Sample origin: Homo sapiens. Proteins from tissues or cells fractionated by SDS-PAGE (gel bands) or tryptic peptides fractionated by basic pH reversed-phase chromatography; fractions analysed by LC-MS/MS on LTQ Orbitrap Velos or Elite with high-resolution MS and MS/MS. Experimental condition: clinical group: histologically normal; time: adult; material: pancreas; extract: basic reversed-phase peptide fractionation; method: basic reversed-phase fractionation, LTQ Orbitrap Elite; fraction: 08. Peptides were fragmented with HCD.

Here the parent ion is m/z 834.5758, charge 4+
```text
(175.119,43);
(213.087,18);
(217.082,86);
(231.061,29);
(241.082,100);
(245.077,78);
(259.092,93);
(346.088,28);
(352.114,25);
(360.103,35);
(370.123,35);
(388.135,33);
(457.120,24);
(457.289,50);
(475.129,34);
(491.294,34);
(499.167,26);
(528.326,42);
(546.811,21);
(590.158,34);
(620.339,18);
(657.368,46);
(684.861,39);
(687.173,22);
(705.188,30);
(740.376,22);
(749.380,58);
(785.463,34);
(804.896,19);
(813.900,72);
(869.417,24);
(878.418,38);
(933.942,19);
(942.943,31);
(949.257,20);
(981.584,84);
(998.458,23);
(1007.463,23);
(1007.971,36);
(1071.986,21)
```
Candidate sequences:
1. DEDDDDEDDEEEEEEEEEEPVKEAPGKR (prob. 99%)
Modified residues: none; Formula: C131H195N33O69; Calculated mass: 3334.2764 Da; Protein's organism: Homo sapiens; Measured neutral mass: 3334.274 Da
Fragment assignments: y1 +R = 175.119, y4 +PGK = 457.289, y5 +A = 528.326, y6 +E = 657.368, y7 +K = 785.463, y9 +PV = 981.584, y9++ = 491.294, y11++ +EE = 620.339, y12++ +E = 684.861, y13++ +E = 749.380, y14++ +E = 813.900, y15++ +E = 878.418, y16++ +E = 942.943, y17++ +E = 1007.463, y18++ +E = 1071.986, b2 +DE = 245.077, b3 +D = 360.103, b4 +D = 475.129, b5 +D = 590.158, b6 +D = 705.188, b8 +ED = 949.257, y10-H2O++ = 546.811, y13-H2O++ = 740.376, y14-H2O++ = 804.896, y15-H2O++ = 869.417, y16-H2O++ = 933.942, y17-H2O++ = 998.458, b4-H2O = 457.120, b6-H2O = 687.173, a2 = 217.082, DD internal = 231.061, EE-H2O internal = 241.082, EE internal = 259.092, DDD internal = 346.088, EEE-H2O internal = 370.123, EEE internal = 388.135, y17++ iso1 = 1007.971